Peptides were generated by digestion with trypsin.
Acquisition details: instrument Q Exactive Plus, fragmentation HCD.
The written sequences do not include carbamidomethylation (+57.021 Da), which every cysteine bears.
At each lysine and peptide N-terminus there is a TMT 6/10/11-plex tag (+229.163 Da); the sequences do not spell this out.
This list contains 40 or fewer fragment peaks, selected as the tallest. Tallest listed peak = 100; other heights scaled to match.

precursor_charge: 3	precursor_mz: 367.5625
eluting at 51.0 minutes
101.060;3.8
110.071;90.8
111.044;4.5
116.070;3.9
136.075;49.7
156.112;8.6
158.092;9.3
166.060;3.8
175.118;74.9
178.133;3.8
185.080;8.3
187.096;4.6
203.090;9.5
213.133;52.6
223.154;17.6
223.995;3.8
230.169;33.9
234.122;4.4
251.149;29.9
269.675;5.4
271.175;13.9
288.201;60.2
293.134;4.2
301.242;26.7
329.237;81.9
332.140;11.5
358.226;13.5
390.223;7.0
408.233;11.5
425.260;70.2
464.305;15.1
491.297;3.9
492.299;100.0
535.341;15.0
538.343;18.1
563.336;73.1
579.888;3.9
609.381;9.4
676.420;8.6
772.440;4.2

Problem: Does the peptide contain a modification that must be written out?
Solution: Modifications to report: none.

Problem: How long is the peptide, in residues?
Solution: Its length is 7 residues.

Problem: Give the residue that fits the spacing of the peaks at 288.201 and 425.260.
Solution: The interval measures 137.059 and matches histidine (H), residue mass 137.059.

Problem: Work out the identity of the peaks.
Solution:
  175.118 y(1) +R
  288.201 y(2) +L
  425.260 y(3) +H
  213.133 y(3)^2
  538.343 y(4) +L
  269.675 y(4)^2
  609.381 y(5) +A
  772.440 y(6) +Y
  329.237 b(1) +V
  492.299 b(2) +Y
  563.336 b(3) +A
  676.420 b(4) +L
  158.092 y(1)-17
  271.175 y(2)-17
  408.233 y(3)-17
  301.242 a(1)
  464.305 a(2)
  535.341 a(3)
  223.154 LH-28 internal
  251.149 LH internal
  110.071 H immonium
  136.075 Y immonium
  230.169 whole tag

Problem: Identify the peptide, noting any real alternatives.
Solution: VYALHLR
Estimated confidence: secure

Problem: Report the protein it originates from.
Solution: ATP-dependent RNA helicase DHX58 (Dhx58, Q99J87), residues 279 to 285.

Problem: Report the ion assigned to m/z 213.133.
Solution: The peak at m/z 213.133 belongs to y(3)^2, i.e. the last 3 residues (HLR), charge 2+.

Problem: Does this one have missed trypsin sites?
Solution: None were missed.